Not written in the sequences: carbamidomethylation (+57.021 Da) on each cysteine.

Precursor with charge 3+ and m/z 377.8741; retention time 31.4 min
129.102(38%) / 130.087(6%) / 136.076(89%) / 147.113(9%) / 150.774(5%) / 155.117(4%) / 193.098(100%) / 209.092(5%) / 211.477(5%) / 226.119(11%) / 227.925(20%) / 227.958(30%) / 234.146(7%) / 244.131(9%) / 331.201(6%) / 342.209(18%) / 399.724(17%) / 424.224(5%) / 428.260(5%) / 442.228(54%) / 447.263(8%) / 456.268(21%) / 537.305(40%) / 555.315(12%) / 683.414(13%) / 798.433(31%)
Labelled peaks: 147.113 (y1 +K) | 234.146 (y2 +S) | 331.201 (y3 +P) | 442.228 (y4 +E[Dehydrated]) | 555.315 (y5 +L) | 683.414 (y6 +K) | 342.209 (y6^2) | 798.433 (y7 +D) | 399.724 (y7^2) | 456.268 (y8^2 +L) | 129.102 (y1-H2O) | 130.087 (y1-NH3) | 424.224 (y4-H2O) | 537.305 (y5-H2O) | 447.263 (y8-H2O^2) | 193.098 (a2) | 209.092 (internal-E[Dehydrated]P) | 244.131 (internal-DK) | 136.076 (Y immonium)
Leading candidate: GYLDKLE[Dehydrated]PSK (0.90)
Modified residues: dehydration on E7
Theoretical neutral mass: 1130.5972 Da
Precursor mass error: +2.9 ppm
Share of listed intensity explained: 86%
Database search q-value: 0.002

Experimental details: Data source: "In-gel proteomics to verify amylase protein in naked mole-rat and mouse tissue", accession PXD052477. The study's record names Mus musculus and Heterocephalus glaber. Sample details: extract: in-gel tryptic digest. Enzyme: trypsin. Fragmentation was carried out by HCD, with Orbitrap Exploris 480 as the instrument.